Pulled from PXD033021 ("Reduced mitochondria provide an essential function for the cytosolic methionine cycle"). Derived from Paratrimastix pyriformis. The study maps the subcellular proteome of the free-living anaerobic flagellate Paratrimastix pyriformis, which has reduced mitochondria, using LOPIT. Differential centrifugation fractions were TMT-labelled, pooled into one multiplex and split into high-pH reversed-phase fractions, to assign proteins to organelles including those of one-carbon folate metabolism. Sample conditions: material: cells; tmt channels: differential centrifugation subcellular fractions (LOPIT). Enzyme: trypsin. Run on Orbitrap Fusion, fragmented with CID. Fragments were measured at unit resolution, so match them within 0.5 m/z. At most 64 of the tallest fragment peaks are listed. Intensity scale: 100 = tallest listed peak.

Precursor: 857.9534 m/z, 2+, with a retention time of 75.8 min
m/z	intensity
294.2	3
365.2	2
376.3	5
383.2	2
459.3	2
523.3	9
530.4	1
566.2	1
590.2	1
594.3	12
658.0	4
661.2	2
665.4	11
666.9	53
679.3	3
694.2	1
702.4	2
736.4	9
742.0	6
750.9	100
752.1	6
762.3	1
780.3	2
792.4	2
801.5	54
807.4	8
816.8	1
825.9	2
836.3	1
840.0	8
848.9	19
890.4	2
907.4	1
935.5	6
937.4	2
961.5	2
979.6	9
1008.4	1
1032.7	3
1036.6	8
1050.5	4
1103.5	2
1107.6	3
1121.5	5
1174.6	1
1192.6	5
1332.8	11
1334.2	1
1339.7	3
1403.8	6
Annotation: 294.2 b3-H2O | 365.2 b4-H2O | 376.3 y1 | 383.2 b4 | 523.3 y2 | 594.3 y3 | 658.0 y11-H2O++ | 665.4 y4 | 666.9 y11++ | 679.3 b7 | 736.4 y5 | 742.0 y13-H2O++ | 750.9 y13++ | 780.3 b8 | 792.4 y14-H2O++ | 801.5 y14++ | 807.4 y6 | 848.9 parent-H2O++ | 890.4 b9-H2O | 935.5 y7 | 961.5 b10-H2O | 979.6 b10 | 1032.7 b11-H2O | 1036.6 y8 | 1050.5 b11 | 1107.6 y9 | 1121.5 b12 | 1174.6 b13-H2O | 1192.6 b13 | 1332.8 y11 | 1339.7 b14 | 1403.8 y12
Putative IDs: {"[Acetyl]-ATPAPQATQAAAAM[Oxidation]K[TMT6plex]": "very high, 99%"}
Mods: acetylation on the N-terminus, oxidation on M14 and a TMT 6/10/11-plex tag on K15; Precursor mass error: -0.0 ppm; Source protein: 40S ribosomal protein S11 (PAPYR_2802, A0ABQ8UUB4); Location: 2-16; Residues whose order the peaks leave open: P5-Q6